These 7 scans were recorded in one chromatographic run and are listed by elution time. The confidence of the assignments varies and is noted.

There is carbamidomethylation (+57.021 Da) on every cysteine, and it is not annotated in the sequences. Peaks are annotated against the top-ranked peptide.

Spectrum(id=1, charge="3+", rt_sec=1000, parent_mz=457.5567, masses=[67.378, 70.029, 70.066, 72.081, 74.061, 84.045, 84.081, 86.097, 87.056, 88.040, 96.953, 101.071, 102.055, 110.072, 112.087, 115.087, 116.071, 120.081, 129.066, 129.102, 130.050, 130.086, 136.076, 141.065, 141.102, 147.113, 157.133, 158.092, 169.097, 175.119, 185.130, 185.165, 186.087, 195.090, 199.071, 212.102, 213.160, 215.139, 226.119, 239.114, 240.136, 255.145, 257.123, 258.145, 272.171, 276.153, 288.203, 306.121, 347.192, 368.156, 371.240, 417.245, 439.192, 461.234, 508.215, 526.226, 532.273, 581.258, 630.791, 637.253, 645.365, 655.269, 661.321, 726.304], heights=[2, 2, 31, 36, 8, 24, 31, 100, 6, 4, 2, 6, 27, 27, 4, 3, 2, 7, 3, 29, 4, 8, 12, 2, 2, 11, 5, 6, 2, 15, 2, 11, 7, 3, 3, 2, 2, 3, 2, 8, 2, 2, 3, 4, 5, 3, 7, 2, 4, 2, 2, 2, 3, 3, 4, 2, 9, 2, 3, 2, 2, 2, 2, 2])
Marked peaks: 74.061 (y_1++), 84.045 (imm E-H2O), 84.081 (imm K-NH3), 86.097 (imm L/I), 87.056 (imm N), 102.055 (imm E), 110.072 (imm H), 129.102 (y_1-H2O), 130.086 (y_1-NH3), 147.113 (y_1), 239.114 (b_2), 257.123 (internal ANA), 258.145 (y_2-H2O), 276.153 (y_2), 347.192 (y_3), 368.156 (b_3), 439.192 (b_4), 461.234 (y_4), 508.215 (b_5-H2O), 526.226 (b_5), 532.273 (y_5), 637.253 (b_6-H2O), 645.365 (y_6), 655.269 (b_6), 726.304 (b_7)
Best hit: HTEASEALANAEK [almost certain]

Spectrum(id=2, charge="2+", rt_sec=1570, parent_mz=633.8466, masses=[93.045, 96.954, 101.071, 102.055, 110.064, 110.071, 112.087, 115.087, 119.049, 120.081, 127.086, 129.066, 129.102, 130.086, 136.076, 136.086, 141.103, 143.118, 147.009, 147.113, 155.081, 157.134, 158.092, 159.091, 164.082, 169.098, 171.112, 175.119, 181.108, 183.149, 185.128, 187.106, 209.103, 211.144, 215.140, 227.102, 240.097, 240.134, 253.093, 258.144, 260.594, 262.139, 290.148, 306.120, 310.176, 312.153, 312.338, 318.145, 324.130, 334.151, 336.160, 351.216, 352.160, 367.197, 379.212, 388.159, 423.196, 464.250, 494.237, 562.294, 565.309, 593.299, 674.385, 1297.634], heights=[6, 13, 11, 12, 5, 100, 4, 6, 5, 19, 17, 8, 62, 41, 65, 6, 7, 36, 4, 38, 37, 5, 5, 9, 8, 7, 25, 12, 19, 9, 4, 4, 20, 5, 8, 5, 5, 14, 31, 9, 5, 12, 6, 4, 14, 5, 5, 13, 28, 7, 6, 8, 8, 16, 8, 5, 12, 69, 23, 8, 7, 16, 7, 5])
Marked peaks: 110.071 (imm H), 127.086 (internal PG-CO), 129.102 (y_1-H2O), 130.086 (y_1-NH3), 136.076 (imm Y), 143.118 (a_2), 147.113 (y_1), 155.081 (internal PG), 171.112 (b_2), 181.108 (internal AH-CO), 183.149 (internal PI-CO), 209.103 (internal AH), 211.144 (internal PI), 253.093 (internal HD), 310.176 (y_2), 312.153 (internal DVP), 318.145 (internal PGY), 324.130 (internal AHD), 351.216 (a_4), 352.160 (internal HDV), 367.197 (y_3), 379.212 (b_4), 423.196 (internal VAHD), 464.250 (y_4), 494.237 (b_5), 565.309 (a_6), 593.299 (b_6), 674.385 (y_6)
Best hit: AVAHDVPIPGYK [almost certain]

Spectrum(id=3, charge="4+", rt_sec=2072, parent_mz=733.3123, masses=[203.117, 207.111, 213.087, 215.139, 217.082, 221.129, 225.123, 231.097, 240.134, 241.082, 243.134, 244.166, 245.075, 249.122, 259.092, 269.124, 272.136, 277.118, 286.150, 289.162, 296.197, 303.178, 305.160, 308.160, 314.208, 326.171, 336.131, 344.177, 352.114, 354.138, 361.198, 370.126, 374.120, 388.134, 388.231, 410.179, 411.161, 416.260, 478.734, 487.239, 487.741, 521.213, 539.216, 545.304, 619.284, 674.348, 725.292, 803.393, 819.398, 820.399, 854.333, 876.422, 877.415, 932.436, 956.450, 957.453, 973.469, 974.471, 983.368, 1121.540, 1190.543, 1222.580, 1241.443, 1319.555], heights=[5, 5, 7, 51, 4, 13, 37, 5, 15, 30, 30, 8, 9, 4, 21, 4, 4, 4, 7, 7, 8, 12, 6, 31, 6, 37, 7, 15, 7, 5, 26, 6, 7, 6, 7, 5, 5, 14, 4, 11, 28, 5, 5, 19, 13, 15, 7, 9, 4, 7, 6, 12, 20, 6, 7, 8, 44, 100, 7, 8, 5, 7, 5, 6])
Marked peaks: 217.082 (b_2), 286.150 (y_2-NH3), 303.178 (y_2), 336.131 (b_3-H2O), 354.138 (b_3), 411.161 (b_4), 416.260 (y_3), 521.213 (b_5-H2O), 539.216 (b_5), 545.304 (y_4), 674.348 (y_5), 725.292 (b_7), 803.393 (y_6), 854.333 (b_8), 932.436 (y_7), 983.368 (b_9), 1241.443 (b_11), 1319.555 (y_10)
Best hit: ESHGQGEEEEELEKEEEEEEEIQR [almost certain]
Probable second peptide in the scan: ELTFPGSSQEVNR/2 at m/z 732.36, with 243.134 (b_2), 289.162 (y_2), 388.231 (y_3), 819.398 (y_7), 876.422 (y_8), 973.469 (y_9)

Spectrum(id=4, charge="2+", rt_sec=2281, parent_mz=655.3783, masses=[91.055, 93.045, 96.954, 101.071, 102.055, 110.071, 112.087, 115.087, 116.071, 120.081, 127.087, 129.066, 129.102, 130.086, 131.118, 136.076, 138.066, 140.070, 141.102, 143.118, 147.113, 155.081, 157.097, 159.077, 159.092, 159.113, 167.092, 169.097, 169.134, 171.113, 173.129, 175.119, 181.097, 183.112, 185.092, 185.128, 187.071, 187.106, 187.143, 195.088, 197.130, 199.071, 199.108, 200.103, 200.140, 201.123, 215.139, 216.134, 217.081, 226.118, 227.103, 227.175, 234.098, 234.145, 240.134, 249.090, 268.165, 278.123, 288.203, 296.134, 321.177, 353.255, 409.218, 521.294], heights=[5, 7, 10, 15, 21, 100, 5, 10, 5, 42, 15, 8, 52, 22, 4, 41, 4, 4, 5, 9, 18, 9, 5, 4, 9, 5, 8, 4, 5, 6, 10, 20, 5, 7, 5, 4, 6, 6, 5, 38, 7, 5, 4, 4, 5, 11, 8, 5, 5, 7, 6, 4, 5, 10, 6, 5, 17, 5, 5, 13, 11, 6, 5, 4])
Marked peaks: 110.071 (imm H), 129.102 (y_1-H2O), 130.086 (y_1-NH3), 147.113 (y_1), 167.092 (a_2), 195.088 (b_2), 216.134 (y_2-H2O), 234.145 (y_2), 268.165 (internal LPG), 278.123 (b_3-H2O), 296.134 (b_3), 321.177 (y_3), 409.218 (b_4), 521.294 (y_5)
Best hit: HGTLPGLLSISSK [more likely than not] / HGTLPGILSISSK [less likely]
I/L variants: identical fragment masses.

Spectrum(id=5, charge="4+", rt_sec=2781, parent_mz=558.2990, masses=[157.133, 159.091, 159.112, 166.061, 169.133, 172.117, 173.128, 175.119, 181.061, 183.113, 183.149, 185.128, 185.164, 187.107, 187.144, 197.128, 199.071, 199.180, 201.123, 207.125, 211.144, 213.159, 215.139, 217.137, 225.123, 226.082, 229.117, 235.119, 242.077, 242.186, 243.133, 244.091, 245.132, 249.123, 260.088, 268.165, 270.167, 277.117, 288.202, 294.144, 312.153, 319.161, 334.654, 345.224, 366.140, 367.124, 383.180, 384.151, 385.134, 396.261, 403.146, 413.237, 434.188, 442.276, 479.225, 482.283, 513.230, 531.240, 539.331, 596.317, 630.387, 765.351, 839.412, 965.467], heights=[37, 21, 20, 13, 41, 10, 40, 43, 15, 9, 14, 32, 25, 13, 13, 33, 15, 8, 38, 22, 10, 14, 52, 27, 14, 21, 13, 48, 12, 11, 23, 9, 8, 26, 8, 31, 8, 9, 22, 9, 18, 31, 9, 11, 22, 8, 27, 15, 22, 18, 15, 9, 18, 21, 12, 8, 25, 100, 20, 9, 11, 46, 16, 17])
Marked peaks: 226.082 (b_2-H2O), 244.091 (b_2), 268.165 (internal PVA), 319.161 (y_3), 334.654 (y_6++), 383.180 (y_7++), 384.151 (b_4-H2O), 385.134 (b_4-NH3), 396.261 (internal KPVA), 413.237 (internal VAIE), 434.188 (y_4), 513.230 (y_5-H2O), 531.240 (y_5), 765.351 (y_7), 965.467 (y_9)
Best hit: ENGTLKPVAIELSLPHPDGDK [highly likely]

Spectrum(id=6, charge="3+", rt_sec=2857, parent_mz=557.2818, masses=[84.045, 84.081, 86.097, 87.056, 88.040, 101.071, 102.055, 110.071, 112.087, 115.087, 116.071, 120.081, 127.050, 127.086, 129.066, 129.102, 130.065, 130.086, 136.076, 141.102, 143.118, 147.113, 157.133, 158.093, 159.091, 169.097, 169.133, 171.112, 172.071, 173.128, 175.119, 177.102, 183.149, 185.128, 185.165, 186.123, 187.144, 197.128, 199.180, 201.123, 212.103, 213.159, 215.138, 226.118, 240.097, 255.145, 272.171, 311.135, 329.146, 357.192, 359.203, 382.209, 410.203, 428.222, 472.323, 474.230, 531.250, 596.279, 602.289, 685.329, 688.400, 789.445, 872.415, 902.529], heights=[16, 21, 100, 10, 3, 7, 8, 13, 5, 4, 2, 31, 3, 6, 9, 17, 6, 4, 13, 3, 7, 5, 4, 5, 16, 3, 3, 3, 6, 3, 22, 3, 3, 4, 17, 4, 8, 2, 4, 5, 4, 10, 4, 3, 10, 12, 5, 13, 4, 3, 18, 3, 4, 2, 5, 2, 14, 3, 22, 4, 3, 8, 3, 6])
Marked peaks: 84.045 (imm E-H2O), 86.097 (imm L/I), 87.056 (imm N), 88.040 (imm D), 101.071 (imm Q), 102.055 (a_1), 112.087 (imm R-NH3), 129.066 (internal AG), 143.118 (internal AV-CO), 157.133 (internal AL-CO), 158.093 (y_1-NH3), 159.091 (imm W), 171.112 (internal AV), 172.071 (internal GN), 175.119 (y_1), 185.128 (internal AL), 240.097 (b_2-H2O), 255.145 (y_2-NH3), 272.171 (y_2), 311.135 (b_3-H2O), 329.146 (b_3), 357.192 (internal AVW), 359.203 (y_3), 410.203 (b_4-H2O), 474.230 (y_4), 531.250 (y_5), 596.279 (b_5-H2O), 602.289 (y_6), 685.329 (b_6), 872.415 (y_9)
Best hit: EQAVWALGNVAGDSPR [almost certain]
Probable second peptide in the scan: VLITTDLLAR/2 at m/z 557.85, with 213.159 (b_2), 472.323 (y_4), 688.400 (y_6), 789.445 (y_7), 902.529 (y_8)

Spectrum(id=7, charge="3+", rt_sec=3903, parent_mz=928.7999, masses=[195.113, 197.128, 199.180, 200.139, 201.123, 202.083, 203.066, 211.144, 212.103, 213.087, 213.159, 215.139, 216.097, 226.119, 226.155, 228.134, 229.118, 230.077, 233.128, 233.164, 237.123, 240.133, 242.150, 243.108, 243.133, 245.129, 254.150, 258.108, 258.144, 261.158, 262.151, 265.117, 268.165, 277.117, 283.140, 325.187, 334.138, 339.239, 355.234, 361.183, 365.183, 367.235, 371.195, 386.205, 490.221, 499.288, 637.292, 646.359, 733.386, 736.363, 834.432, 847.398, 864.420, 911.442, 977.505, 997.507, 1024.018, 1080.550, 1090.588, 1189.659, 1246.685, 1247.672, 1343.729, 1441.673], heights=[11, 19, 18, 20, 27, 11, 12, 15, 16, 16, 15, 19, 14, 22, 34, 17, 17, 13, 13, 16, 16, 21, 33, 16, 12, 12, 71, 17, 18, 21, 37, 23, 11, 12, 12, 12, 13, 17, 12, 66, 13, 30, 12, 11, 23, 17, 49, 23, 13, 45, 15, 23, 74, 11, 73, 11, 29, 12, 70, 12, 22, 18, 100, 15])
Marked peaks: 200.139 (internal QV-CO), 202.083 (internal DN-CO), 203.066 (internal SD), 213.159 (internal VL), 226.119 (internal QP), 228.134 (internal QV), 230.077 (internal DN), 233.164 (internal IF-CO), 237.123 (internal TY-CO), 240.133 (b_2-H2O), 242.150 (internal QI), 243.108 (internal NQ), 254.150 (internal PGV), 258.108 (internal EQ), 258.144 (b_2), 261.158 (internal IF), 265.117 (internal TY), 277.117 (internal FE), 283.140 (internal QPG), 334.138 (internal FEG), 355.234 (internal LIQ), 361.183 (y_3), 367.235 (internal PGVL), 371.195 (internal EQI), 386.205 (b_3), 490.221 (y_4), 499.288 (b_4), 637.292 (y_5), 646.359 (b_5), 733.386 (b_6), 736.363 (y_6), 834.432 (b_7), 847.398 (y_7-NH3), 864.420 (y_7), 977.505 (y_8), 997.507 (b_8), 1090.588 (y_9), 1189.659 (y_10), 1246.685 (y_11), 1343.729 (y_12), 1441.673 (b_12)
Best hit: KEQIFSTYSDNQPGVLIQVFEGER [almost certain]

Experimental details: Digestion: trypsin. For these spectra the fragmentation method was HCD.